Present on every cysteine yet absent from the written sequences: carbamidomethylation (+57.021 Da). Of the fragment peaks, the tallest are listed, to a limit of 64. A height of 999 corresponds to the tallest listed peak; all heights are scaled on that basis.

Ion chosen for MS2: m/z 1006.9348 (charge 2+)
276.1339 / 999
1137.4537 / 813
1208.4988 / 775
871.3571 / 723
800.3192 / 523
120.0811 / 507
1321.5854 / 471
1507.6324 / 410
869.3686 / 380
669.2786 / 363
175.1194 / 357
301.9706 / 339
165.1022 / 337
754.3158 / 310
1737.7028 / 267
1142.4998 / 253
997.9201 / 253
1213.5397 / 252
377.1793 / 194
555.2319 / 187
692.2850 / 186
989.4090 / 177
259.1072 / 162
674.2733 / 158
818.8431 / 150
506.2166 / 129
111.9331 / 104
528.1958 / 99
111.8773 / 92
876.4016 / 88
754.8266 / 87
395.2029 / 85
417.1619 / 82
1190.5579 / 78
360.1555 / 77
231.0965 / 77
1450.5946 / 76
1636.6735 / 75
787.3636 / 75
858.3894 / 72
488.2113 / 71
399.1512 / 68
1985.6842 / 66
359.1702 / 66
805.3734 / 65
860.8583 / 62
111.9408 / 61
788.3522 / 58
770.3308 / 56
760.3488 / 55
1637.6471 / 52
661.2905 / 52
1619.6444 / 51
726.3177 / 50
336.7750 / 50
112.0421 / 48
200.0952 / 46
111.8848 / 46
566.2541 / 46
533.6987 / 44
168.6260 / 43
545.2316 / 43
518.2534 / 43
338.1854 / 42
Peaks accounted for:
175.1194	y1
338.1854	y2
395.2029	y3
555.2319	y4
669.2786	y5
800.3192	y6
871.3571	y7
1137.4537	y9
1208.4988	y10
1321.5854	y11
661.2905	y11^2
1450.5946	y12
1507.6324	y13
754.3158	y13^2
1636.6735	y14
818.8431	y14^2
1737.7028	y15
869.3686	y15^2
276.1339	b2
377.1793	b3
506.2166	b4
692.2850	b6
805.3734	b7
876.4016	b8
1142.4998	b10
1213.5397	b11
1619.6444	y14-NH3
860.8583	y15-NH3^2
259.1072	b2-NH3
359.1702	b3-H2O
360.1555	b3-NH3
488.2113	b4-H2O
545.2316	b5-H2O
674.2733	b6-H2O
787.3636	b7-H2O
788.3522	b7-NH3
858.3894	b8-H2O
997.9201	p-H2O^2
231.0965	int TE
417.1619	int TEGE
120.0811	imm(F)
Top hit: FQTEGELAEHAMNCGYR [secure]
Formula: C84H125N25O29S2; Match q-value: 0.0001; Order not shown by the fragments: F1-Q2, E9-H10

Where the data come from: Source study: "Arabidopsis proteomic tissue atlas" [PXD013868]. This one is from Arabidopsis thaliana. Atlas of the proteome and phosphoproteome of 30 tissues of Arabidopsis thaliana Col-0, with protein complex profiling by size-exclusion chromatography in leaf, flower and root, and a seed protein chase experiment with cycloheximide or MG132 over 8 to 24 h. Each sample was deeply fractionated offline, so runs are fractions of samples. Experimental condition: strain: Columbia-0; genotype: wild type. The proteins were cleaved with trypsin. The instrument in this experiment was Q Exactive HF; ions were fragmented by HCD.